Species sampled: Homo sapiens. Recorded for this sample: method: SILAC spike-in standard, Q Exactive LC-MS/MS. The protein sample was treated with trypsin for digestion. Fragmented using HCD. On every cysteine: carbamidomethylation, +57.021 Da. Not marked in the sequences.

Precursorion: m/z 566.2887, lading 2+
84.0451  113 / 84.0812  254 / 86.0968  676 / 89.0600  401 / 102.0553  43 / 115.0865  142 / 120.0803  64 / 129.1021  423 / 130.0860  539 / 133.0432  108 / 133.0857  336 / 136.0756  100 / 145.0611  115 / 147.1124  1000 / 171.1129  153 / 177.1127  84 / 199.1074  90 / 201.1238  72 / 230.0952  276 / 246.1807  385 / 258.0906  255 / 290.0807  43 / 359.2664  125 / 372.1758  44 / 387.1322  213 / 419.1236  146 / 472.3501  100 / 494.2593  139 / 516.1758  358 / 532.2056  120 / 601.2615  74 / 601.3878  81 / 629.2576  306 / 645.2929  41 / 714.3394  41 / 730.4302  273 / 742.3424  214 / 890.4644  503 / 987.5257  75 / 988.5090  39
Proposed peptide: (carb)-TPCEEILVK 0.99
Mass error: -1.2 ppm; Explained intensity: 81%; Bond coverage: 8 of 8; Precursor neutral mass: 1130.563 Da
Assignments:
84.0451  113 = immonium E-H2O / 84.0812  254 = immonium K-NH3 / 86.0968  676 = immonium L/I / 89.0600  401 = n/a / 102.0553  43 = immonium E / 115.0865  142 = n/a / 120.0803  64 = n/a / 129.1021  423 = y1-H2O / 130.0860  539 = y1-NH3 / 133.0432  108 = immonium C(cam) / 133.0857  336 = n/a / 136.0756  100 = n/a / 145.0611  115 = b1 / 147.1124  1000 = y1 / 171.1129  153 = n/a / 177.1127  84 = n/a / 199.1074  90 = n/a / 201.1238  72 = n/a / 230.0952  276 = internal PC-CO / 246.1807  385 = y2 / 258.0906  255 = internal PC / 290.0807  43 = internal CE / 359.2664  125 = y3 / 372.1758  44 = internal EEI / 387.1322  213 = internal PCE / 419.1236  146 = internal CEE / 472.3501  100 = y4 / 494.2593  139 = y8^2+ / 516.1758  358 = internal PCEE / 532.2056  120 = internal CEEI / 601.2615  74 = n/a / 601.3878  81 = y5 / 629.2576  306 = internal PCEEI / 645.2929  41 = n/a / 714.3394  41 = n/a / 730.4302  273 = y6 / 742.3424  214 = internal PCEEIL / 890.4644  503 = y7 / 987.5257  75 = y8 / 988.5090  39 = n/a